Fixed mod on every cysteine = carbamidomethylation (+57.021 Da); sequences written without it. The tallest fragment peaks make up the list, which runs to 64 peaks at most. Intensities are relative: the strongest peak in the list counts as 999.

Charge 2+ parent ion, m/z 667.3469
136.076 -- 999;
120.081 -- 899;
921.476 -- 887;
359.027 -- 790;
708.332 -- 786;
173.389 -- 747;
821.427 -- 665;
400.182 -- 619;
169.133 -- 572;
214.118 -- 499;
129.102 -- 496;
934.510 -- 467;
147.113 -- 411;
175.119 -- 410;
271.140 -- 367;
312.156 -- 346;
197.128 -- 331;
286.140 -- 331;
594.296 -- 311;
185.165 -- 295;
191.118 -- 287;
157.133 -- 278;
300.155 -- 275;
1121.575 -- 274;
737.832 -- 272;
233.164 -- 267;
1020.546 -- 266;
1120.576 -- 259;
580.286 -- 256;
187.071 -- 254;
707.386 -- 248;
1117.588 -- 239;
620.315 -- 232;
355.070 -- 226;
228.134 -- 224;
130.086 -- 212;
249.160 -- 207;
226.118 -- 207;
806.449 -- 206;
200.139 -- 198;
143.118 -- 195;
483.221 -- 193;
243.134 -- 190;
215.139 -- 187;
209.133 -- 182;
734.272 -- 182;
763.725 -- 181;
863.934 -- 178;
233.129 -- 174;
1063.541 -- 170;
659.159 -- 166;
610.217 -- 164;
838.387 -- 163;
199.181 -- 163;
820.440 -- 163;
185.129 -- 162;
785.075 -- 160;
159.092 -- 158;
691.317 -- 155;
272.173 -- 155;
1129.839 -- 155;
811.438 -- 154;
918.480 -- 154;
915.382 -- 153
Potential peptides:
  [Carbamyl]-AVGELLQNQYR (85%)
  anything else (15%)
Monoisotopic mass: 1332.6786 Da
Error: +0.5 ppm
Share of listed intensity explained: 28%
Cleavages seen: 6 of 10
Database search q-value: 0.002
Observed mass: 1332.679 Da
Explained peaks: [(136.08, "Y immonium"), (175.12, "y1+"), (214.12, "b2+"), (271.14, "b3+"), (286.14, "VGE internal"), (300.16, "GEL internal"), (400.18, "b4+"), (580.29, "y4+"), (691.32, "y5-NH3+"), (821.43, "y6+"), (934.51, "y7+"), (1120.58, "y9+"), (1121.58, "y9+ isotope")]

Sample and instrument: Conditions of this sample: organism: human gut microbiota; material: fecal microbes (stool). Proteins were subjected to digestion with trypsin. Fragment spectra were generated by HCD and measured on Orbitrap Fusion.